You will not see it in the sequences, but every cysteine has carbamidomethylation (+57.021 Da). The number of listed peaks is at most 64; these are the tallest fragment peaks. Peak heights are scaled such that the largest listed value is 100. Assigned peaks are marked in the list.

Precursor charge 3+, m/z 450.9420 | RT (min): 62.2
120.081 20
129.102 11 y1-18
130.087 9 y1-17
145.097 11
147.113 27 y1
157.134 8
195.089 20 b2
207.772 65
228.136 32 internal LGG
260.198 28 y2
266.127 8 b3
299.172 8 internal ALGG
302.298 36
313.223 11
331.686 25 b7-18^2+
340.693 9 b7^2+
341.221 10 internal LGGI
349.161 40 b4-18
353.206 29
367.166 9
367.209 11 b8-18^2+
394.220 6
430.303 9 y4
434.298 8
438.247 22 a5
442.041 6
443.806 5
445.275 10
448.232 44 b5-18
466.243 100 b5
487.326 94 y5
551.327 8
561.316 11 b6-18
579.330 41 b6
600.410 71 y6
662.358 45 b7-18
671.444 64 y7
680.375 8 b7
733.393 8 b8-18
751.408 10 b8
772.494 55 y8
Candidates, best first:
1. HGATVLTALGGILK: 0.99
Modified residues: none
Bond coverage: 10 of 13
Protein: Myoglobin (MB, P02144)
Residues whose order the peaks leave open: H1-G2, T4-V5, G11-I12

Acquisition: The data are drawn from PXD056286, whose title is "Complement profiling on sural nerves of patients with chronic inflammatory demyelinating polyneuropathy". The specimen is from Homo sapiens. Experimental condition: material: sural nerve. Peptides were produced with trypsin as the protease. Spectra from Q Exactive HF, fragmentation method HCD.